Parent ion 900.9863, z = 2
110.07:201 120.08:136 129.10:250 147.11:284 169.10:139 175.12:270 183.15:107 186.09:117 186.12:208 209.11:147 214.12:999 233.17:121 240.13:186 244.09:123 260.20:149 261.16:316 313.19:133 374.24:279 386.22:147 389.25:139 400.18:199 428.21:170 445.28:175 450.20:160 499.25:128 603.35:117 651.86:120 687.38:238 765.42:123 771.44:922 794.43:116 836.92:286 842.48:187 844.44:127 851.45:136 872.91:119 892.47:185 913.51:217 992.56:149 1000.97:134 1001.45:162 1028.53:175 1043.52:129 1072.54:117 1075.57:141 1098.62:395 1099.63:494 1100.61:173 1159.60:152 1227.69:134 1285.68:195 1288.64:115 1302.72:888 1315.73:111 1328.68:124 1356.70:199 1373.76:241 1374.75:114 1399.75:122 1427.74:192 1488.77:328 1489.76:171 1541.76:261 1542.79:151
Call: no peptide assigned

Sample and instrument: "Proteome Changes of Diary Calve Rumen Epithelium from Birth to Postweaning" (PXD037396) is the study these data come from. Taxon: Bos taurus. The sample: strain: Holstein; material: rumen epithelium. The peptides result from digestion with trypsin. Spectra from Q Exactive HF, fragmentation method HCD.